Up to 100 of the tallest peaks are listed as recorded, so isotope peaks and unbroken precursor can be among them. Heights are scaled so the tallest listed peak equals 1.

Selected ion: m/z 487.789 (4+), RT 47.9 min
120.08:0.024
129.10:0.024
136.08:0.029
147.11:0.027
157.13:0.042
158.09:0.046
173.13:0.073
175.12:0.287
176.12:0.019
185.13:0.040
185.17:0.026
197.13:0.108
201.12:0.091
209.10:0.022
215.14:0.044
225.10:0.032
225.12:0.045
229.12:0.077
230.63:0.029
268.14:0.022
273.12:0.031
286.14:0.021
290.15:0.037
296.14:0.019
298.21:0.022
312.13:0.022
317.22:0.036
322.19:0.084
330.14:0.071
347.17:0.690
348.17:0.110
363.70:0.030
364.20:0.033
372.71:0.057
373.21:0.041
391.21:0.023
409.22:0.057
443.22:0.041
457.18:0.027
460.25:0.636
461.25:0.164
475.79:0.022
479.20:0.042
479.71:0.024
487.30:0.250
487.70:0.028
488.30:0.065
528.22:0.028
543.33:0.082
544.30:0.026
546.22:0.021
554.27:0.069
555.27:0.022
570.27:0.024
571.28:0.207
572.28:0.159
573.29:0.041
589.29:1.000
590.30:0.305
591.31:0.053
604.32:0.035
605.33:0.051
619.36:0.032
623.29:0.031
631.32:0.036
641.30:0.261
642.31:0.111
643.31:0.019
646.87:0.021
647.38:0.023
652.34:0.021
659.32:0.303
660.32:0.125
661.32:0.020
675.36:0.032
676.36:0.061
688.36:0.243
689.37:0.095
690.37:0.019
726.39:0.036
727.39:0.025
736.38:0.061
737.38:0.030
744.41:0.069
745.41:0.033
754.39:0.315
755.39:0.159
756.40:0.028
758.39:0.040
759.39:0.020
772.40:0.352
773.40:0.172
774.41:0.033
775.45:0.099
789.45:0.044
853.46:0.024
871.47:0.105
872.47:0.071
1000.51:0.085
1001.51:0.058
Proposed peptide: KVIRPGEAVVGGELGLTPR - 90%
Formula: C86H150N26O25
Monoisotopic mass: 1947.1265 Da
Peak identities:
| m/z | ion |
|---|---|
| 158.09 | y1-NH3 |
| 175.12 | y1 |
| 176.12 | y1 M+1 |
| 373.21 | y3 |
| 475.79 | b9 2+ |
| 543.33 | y5 |
| 646.87 | b13 2+ |
| 647.38 | b13 2+ M+1 |
| 726.39 | y15 2+ |
Likely co-fragmented peptide: IAHSYSLVELGDR (3+, m/z 487.26): b2 185.13, y2 290.15, b3 322.19, y3 347.17, b4 409.22, y4 460.25, b5 572.28, y5 589.29, b6 659.32, y6 688.36, b7 772.40, b8 871.47, b9 1000.51

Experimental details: Source species: Moorella thermoacetica ATCC 39073. Protein cleavage by trypsin. Instrument = Orbitrap Fusion Lumos; fragmentation = HCD.